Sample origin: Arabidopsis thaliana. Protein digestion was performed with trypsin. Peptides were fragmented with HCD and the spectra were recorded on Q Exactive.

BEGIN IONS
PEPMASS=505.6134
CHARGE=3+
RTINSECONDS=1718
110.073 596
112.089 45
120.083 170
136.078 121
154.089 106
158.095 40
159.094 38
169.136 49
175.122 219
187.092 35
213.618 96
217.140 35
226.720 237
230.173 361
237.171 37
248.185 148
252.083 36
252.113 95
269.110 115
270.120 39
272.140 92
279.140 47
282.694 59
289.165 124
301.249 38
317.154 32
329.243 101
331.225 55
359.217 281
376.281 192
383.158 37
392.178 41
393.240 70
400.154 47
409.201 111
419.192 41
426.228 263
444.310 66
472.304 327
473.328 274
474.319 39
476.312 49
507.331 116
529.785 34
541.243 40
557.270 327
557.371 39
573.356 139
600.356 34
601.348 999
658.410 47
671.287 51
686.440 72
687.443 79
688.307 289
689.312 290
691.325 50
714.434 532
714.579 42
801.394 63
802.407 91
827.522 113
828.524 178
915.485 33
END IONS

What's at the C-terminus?
Arginine, symbol R.

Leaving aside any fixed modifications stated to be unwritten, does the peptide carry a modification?
Yes, it has a TMT 6/10/11-plex tag on the N-terminus.

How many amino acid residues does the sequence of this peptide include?
Its length is 10 residues.

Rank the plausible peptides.
(tmt)-ELELLMMHNR
Estimated probability: 0.99

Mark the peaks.
imm. H	110.073
imm. R-NH3	112.089
y1-NH3	158.095
y1	175.122
y3²⁺	213.618
cleaved tag	230.173
internal-HN	252.113
internal-MH	269.110
y2-NH3	272.140
y4²⁺	279.140
y2	289.165
a1	331.225
b1	359.217
internal-MHN	383.158
internal-MMH	400.154
y3-NH3	409.201
y3	426.228
a2	444.310
b2	472.304
y4	557.270
a3	573.356
b3	601.348
y5-NH3	671.287
a4	686.440
y5	688.307
b4	714.434
y6	801.394
b5	827.522